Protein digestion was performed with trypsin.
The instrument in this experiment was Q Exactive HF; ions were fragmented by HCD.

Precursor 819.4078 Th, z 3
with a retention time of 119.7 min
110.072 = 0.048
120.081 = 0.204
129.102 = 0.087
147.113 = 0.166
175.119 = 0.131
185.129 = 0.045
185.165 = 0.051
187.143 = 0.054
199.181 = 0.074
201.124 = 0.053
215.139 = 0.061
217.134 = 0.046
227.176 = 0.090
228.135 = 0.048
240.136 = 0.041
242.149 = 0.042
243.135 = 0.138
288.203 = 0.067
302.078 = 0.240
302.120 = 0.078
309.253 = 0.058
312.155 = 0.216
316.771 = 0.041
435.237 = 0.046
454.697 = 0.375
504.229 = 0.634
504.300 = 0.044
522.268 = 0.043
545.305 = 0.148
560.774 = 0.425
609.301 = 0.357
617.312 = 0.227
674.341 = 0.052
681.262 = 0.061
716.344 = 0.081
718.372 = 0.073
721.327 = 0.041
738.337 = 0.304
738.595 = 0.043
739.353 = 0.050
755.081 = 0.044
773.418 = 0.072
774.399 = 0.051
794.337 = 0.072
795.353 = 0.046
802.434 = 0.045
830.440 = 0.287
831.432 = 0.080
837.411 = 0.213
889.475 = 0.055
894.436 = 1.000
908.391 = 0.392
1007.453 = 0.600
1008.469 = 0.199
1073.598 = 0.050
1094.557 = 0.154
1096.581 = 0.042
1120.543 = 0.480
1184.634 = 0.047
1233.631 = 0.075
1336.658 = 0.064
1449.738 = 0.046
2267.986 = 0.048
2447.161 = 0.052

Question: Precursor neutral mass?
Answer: M = (m/z − 1.00728) × 3 = 2455.202 Da.

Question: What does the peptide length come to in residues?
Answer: A total of 23 residues.

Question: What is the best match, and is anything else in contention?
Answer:
1. NHGGEDAINVIIESLGVESSM(ox)IR | high, 99%

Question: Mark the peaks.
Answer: y1+ at 175.119, y2+ at 288.203, y3+ at 435.237, y4+ at 522.268, y5+ at 609.301, y6+ at 738.337, y7+ at 837.411, y8+ at 894.436, y10+ at 1094.557, y12+ at 1336.658, y13+ at 1449.738, b7+ at 681.262, b8+ at 794.337, b9+ at 908.391, b9++ at 454.697, b10+ at 1007.453, b10++ at 504.229, b11+ at 1120.543, b11++ at 560.774, b12+ at 1233.631, b12++ at 617.312, y5-CH4SO+ at 545.305, y6-CH4SO+ at 674.341, y6-NH3+ at 721.327, y7-CH4SO+ at 773.418, y8-CH4SO+ at 830.440, b14-H2O++ at 716.344, int(AI) at 185.129, int(II-CO) at 199.181, int(SL) at 201.124, int(IE-CO) at 215.139, int(II) at 227.176, int(IN) at 228.135, int(IE) at 243.135, immonium H at 110.072

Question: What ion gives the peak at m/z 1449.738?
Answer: m/z 1449.738 is due to y13+, that is, the last 13 residues (IIESLGVESSMIR), charge 1+.